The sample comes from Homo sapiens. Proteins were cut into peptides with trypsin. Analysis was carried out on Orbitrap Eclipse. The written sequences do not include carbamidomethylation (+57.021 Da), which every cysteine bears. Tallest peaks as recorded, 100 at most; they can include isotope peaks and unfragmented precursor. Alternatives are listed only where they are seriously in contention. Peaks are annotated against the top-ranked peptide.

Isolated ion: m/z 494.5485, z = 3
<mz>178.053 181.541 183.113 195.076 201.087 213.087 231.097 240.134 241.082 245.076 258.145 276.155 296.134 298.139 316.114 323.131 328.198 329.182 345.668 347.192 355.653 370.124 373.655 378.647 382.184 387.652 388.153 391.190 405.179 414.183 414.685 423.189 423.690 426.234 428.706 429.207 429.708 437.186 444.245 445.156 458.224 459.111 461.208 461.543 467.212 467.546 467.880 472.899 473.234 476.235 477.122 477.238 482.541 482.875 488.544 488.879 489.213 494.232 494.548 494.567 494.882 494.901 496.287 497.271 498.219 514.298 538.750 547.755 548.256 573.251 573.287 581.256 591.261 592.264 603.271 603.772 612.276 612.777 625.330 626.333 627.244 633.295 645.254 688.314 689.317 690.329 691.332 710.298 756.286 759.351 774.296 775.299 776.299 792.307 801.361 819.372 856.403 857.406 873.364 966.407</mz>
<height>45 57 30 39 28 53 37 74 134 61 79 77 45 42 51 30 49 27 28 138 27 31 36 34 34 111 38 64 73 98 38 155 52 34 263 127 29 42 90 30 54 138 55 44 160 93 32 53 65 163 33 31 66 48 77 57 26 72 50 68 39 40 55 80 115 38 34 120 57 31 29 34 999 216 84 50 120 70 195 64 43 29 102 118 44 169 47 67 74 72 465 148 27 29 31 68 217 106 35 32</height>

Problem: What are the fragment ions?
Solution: 201.087 -> internal EA | 231.097 -> a2 | 241.082 -> b2-H2O | 245.076 -> internal DE | 258.145 -> y2-H2O | 276.155 -> y2 | 296.134 -> y5++ | 316.114 -> internal DEA | 323.131 -> b5-H2O++ | 329.182 -> y3-H2O | 345.668 -> y6++ | 347.192 -> y3 | 370.124 -> b3-H2O | 387.652 -> b6-H2O++ | 388.153 -> b6-H2O++ isotope | 405.179 -> internal EKM[+15.9949] | 437.186 -> b7-H2O++ | 445.156 -> internal DEAE | 458.224 -> y4-H2O | 476.235 -> y4 | 477.238 -> y4 isotope | 488.544 -> parent-H2O+++ | 488.879 -> parent-H2O+++ isotope | 489.213 -> parent-H2O+++ 2nd isotope | 494.548 -> parent+++ | 494.882 -> parent+++ isotope | 498.219 -> b4-H2O | 538.750 -> y9-H2O++ | 547.755 -> y9++ | 548.256 -> y9++ isotope | 573.251 -> y5-H2O | 591.261 -> y5 | 592.264 -> y5 isotope | 603.271 -> y10-H2O++ | 603.772 -> y10-H2O++ isotope | 612.276 -> y10++ | 612.777 -> y10++ isotope | 645.254 -> b5-H2O | 690.329 -> y6 | 691.332 -> y6 isotope | 774.296 -> b6-H2O | 775.299 -> b6-H2O isotope | 776.299 -> b6-H2O 2nd isotope | 792.307 -> b6 | 801.361 -> y7-H2O | 819.372 -> y7 | 873.364 -> b7-H2O | 966.407 -> y8

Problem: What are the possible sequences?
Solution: EEEKM[+15.9949]EVDEAEK
P(correct): 0.99
Looks chimeric with: KAQPAQPADEPAEK (3+), giving 328.198 -> b3 | 444.245 -> y4 | 496.287 -> b5 | 573.287 -> y5 | 688.314 -> y6 | 759.351 -> y7 | 856.403 -> y8